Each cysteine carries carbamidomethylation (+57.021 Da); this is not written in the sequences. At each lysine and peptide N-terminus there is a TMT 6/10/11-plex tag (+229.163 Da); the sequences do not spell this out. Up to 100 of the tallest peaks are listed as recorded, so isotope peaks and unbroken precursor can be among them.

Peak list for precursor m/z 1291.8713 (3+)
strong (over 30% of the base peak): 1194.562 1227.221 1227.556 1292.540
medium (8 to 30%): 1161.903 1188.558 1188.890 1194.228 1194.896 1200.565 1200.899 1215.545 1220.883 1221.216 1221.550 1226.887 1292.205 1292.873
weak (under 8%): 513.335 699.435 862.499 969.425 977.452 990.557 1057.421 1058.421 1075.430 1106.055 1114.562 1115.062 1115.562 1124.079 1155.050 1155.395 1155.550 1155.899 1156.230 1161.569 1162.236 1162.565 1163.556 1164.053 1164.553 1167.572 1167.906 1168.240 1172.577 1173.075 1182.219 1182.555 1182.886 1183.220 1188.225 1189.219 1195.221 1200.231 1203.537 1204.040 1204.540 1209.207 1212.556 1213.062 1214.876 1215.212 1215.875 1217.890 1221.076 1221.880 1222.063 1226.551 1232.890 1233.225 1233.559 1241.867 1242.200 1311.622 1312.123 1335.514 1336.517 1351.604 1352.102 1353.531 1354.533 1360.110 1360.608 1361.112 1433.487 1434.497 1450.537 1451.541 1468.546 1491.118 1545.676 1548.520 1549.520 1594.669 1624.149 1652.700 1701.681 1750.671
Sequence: S(+79.97)YQGS(+79.97)QDYDDKES(+79.97)VNSSS(+79.97)QQYSVHK
Est. probability: 20%
Could also be: S(+79.97)YQGS(+79.97)QDYDDKESVNS(+79.97)SS(+79.97)QQYSVHK [20%]; S(+79.97)YQGS(+79.97)QDYDDKESVNS(+79.97)S(+79.97)SQQYSVHK [15%]; S(+79.97)YQGS(+79.97)QDYDDKES(+79.97)VNSS(+79.97)SQQYSVHK [15%]; none of these [30%]
Localization is not certain.
Observed mass: 3872.592 Da
Peak labels, assuming the first: 1164.05: y15 2+ 13C, 1164.55: y15 2+ 13C2, 1360.61: y18 2+ 13C, 1115.06: y15-H3PO4 2+ 13C, 1361.11: y18 2+ 13C2, 1163.56: y15 2+, 1451.54: b10-H3PO4 13C, 1433.49: b9, 1336.52: b9-H3PO4 13C, 1549.52: b10 13C, 1115.56: y15-H3PO4 2+ 13C2, 1057.42: b7-H3PO4, 1434.50: b9 13C, 1335.51: b9-H3PO4, 862.50: y5, 513.34: y2, 699.44: y4, 1212.56: y16-NH3 2+, 1114.56: y15-H3PO4 2+, 1352.10: y18-NH3 2+ 13C, 1360.11: y18 2+, 1213.06: y16-NH3 2+ 13C, 1351.60: y18-NH3 2+, 1548.52: b10, 1450.54: b10-H3PO4, 990.56: y6, 1058.42: b7-H3PO4 13C

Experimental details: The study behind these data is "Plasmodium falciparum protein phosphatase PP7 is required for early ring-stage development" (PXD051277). Sample: Plasmodium falciparum 3D7. The sample: strain: 3D7 DiCre PP7-HA:loxP; material: schizonts (saponin-lysed parasite pellet); medium: RPMI 1640 with Albumax II in human erythrocytes; extract: SMOAC phosphopeptide enrichment, basic reversed-phase fractionation; tmt channels: vehicle (DMSO) vs rapamycin-induced PP7 disruption, 5 each; fraction: fraction 4. The digestion used trypsin. The instrument in this experiment was Orbitrap Eclipse; ions were fragmented by CID.